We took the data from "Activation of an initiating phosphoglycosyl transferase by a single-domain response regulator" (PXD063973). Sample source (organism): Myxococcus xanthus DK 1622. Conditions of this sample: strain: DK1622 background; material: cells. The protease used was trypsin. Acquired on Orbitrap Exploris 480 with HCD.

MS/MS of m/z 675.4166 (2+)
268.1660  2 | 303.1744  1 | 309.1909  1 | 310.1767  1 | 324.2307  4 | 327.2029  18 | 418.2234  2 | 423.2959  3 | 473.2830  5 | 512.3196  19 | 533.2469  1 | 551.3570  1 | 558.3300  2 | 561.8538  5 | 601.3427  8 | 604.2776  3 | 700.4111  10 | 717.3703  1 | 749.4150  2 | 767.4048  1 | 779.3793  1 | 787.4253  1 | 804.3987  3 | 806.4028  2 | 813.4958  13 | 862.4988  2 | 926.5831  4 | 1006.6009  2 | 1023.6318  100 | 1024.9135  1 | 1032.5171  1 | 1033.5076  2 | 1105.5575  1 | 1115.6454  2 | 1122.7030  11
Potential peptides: {"NIVPILVQGLQR": "high"}
Modifications: none
Elemental formula: C61H108N18O16
Theoretical neutral mass: 1348.8191 Da
Precursor mass error: -0.3 ppm
Intensity explained: 87%
Source protein: Glutamine--fructose-6-phosphate aminotransferase [isomerizing] (glmS, Q1DF02)
Species: Myxococcus xanthus
Measured neutral mass: 1348.819 Da
Residues whose order the peaks leave open: N1-I2, G9-L10, Q11-R12
Ions assigned: 303.1744: y2, 309.1909: b3-H2O, 310.1767: b3-NH3, 324.2307: internal PIL, 327.2029: b3, 423.2959: internal IVPI, 473.2830: y4, 512.3196: y9(2+), 551.3570: internal PILVQ, 561.8538: y10(2+), 601.3427: y5, 700.4111: y6, 813.4958: y7, 926.5831: y8, 1006.6009: y9-NH3, 1023.6318: y9, 1122.7030: y10